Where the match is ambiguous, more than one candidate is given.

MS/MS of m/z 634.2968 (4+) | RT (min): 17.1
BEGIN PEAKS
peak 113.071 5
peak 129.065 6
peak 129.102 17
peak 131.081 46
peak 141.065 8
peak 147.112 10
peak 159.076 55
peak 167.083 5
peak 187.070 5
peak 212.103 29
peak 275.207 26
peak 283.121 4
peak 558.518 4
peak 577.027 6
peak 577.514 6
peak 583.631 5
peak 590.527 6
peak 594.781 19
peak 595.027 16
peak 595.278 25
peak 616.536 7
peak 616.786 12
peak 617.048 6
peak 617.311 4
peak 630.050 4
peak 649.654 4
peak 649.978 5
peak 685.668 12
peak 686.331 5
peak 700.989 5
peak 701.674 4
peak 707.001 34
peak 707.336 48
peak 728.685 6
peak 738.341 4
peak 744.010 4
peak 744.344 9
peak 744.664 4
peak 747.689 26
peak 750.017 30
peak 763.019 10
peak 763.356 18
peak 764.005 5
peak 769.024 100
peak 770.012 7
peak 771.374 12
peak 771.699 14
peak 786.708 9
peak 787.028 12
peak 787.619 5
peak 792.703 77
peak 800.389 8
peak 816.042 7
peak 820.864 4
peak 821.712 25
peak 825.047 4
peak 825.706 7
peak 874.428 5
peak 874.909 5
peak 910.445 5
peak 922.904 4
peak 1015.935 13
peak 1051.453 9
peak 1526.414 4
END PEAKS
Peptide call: ASAGEGDQAHREQGKEQAM(+15.99)FDKK
Certainty: fairly confident, 90%
Precursor error: -1.4 ppm; Intensity explained: 67%; Bond coverage: 9 of 22; From protein: Synemin (SYNM, O15061); Residues: 1507-1529; Precursor neutral mass: 2533.158 Da
Fragment assignments:
129.065 → int. AG
129.102 → y1-H2O
131.081 → a2
141.065 → b2-H2O
147.112 → y1
159.076 → b2
187.070 → int. GE
212.103 → b3-H2O
275.207 → y2
594.781 → y21⁴⁺
595.027 → y21⁴⁺ 13C
595.278 → y21⁴⁺ 13C2
616.536 → y22⁴⁺
616.786 → y22⁴⁺ 13C
649.654 → y16³⁺
707.001 → y18³⁺
707.336 → y18³⁺ 13C
738.341 → y6-NH3
750.017 → y19³⁺
769.024 → y20³⁺
792.703 → y21³⁺
821.712 → y22³⁺
874.428 → y14²⁺

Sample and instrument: Organism of origin: Homo sapiens. Proteolysis was carried out with trypsin. How were the ions fragmented? By HCD.